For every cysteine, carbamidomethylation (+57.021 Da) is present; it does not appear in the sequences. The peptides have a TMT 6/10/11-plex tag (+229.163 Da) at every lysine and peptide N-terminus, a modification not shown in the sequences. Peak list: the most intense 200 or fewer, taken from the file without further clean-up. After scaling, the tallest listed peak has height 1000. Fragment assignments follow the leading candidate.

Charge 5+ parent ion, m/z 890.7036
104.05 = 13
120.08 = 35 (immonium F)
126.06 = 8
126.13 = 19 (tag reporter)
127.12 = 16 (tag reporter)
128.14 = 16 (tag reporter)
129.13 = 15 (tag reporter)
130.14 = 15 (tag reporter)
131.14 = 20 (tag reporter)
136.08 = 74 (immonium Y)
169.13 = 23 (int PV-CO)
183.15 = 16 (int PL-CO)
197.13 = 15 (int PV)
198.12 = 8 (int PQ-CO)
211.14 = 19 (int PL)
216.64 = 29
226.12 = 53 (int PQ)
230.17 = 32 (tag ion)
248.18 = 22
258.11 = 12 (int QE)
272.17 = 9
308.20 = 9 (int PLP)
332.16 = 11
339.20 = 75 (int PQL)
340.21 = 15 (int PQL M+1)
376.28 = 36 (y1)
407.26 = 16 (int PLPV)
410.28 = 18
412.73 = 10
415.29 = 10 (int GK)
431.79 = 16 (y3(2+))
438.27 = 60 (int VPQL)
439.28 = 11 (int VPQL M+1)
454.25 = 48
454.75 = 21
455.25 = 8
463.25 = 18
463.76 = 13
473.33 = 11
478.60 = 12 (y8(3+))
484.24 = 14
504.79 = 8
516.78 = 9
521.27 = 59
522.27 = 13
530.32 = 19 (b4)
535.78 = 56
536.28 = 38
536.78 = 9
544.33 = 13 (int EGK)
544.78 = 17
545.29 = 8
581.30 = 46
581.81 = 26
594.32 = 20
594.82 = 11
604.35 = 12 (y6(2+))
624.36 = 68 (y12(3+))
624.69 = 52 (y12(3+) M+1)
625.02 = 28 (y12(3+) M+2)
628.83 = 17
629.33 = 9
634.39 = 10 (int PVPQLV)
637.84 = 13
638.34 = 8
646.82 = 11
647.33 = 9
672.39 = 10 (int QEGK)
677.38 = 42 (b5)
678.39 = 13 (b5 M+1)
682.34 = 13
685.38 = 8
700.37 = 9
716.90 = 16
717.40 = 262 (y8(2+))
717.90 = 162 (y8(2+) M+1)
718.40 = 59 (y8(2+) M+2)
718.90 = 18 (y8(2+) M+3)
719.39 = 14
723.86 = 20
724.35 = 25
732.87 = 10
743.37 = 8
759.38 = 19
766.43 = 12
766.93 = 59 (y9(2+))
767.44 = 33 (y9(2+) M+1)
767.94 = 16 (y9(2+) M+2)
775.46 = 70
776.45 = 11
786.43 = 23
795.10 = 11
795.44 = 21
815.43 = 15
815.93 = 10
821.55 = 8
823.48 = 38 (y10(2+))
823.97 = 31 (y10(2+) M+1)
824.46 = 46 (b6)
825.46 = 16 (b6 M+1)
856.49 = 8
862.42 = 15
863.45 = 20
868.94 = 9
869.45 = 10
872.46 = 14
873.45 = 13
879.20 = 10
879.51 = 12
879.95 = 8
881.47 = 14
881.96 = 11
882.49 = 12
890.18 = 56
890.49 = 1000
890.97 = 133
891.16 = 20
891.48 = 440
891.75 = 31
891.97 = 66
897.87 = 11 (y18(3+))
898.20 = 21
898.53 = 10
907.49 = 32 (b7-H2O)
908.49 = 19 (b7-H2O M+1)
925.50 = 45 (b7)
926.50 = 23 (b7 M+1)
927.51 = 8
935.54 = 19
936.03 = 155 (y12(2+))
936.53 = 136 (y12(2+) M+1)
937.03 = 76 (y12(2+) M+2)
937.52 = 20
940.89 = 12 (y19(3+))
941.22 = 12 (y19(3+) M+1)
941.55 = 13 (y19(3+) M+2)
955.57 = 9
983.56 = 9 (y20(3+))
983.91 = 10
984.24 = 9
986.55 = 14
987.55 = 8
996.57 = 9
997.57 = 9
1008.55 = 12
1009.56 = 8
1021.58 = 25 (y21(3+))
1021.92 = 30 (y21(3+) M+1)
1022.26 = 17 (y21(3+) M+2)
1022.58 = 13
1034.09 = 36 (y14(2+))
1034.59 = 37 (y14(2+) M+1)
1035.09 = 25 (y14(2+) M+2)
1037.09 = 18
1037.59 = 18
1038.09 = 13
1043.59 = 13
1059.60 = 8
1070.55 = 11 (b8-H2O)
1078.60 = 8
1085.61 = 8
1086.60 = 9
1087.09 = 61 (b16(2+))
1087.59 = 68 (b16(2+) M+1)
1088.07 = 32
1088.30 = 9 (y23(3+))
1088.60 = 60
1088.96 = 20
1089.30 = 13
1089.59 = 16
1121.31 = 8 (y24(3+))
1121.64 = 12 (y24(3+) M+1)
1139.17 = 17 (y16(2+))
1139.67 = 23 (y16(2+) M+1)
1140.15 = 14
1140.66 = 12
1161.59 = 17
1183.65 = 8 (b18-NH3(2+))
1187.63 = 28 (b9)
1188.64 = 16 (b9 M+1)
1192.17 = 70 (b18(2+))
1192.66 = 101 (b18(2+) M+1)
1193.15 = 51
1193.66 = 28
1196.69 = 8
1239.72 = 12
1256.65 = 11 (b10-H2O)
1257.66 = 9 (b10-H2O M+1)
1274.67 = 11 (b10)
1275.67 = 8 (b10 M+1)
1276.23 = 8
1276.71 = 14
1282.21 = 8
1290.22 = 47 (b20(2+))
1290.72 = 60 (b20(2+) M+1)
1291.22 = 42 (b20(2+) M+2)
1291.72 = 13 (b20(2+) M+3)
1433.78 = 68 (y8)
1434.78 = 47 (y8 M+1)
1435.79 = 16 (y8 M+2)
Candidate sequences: {"AASAFFTYVSLNQEGKPLPVPQLVPETEDEKK": "confident, 99%"}
Modified residues: only the fixed ones
Chemical formula: C193[13C]16H330N42[15N]4O59
Calculated monoisotopic mass: 4448.4654 Da
Share of listed intensity explained: 48%
Backbone bonds with an ion: 20 of 31
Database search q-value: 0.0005
Taxon: Rattus norvegicus
Measured neutral mass: 4448.482 Da
Residues the ladder does not order: A1-A4, G15-K16, P17-L18, P19-V20, P21-Q22, P25-E26, T27-D29, E30-K31

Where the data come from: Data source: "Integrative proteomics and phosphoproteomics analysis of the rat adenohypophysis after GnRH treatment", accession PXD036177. Sample species: Rattus norvegicus. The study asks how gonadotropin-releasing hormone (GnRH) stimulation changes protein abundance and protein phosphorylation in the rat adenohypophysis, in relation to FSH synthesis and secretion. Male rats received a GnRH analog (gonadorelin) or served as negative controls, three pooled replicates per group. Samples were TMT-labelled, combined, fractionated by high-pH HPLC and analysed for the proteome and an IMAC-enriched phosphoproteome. Recorded for this sample: material: adenohypophysis; multiplexed conditions: negative control and GnRH (gonadorelin) treated. The protease here was trypsin. Spectra were acquired by HCD fragmentation; the instrument was Q Exactive HF.